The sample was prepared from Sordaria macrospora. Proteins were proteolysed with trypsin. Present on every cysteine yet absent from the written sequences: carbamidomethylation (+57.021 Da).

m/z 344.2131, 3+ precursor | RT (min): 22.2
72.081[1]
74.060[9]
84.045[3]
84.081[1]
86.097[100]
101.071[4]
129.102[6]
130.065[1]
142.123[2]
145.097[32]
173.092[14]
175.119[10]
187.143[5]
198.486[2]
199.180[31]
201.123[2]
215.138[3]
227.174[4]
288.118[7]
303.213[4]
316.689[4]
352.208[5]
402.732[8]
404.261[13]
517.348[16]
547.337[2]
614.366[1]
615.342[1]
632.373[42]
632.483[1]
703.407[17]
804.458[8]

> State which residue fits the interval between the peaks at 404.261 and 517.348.
The gap is 113.087, which matches leucine or isoleucine (L/I), residue mass 113.084.

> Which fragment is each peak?
74.060 -> immonium T | 84.081 -> immonium K-NH3 | 86.097 -> immonium L/I | 145.097 -> internal TA-CO | 173.092 -> internal TA | 175.119 -> y1 | 187.143 -> internal IT-CO | 199.180 -> a2 | 215.138 -> internal IT | 227.174 -> b2 | 288.118 -> internal TAD | 303.213 -> y2 | 316.689 -> y5²⁺ | 352.208 -> y6²⁺ | 402.732 -> y7²⁺ | 404.261 -> y3 | 517.348 -> y4 | 614.366 -> y5-H2O | 615.342 -> y5-NH3 | 632.373 -> y5 | 703.407 -> y6 | 804.458 -> y7

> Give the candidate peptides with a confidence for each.
LITADLTKR, 99%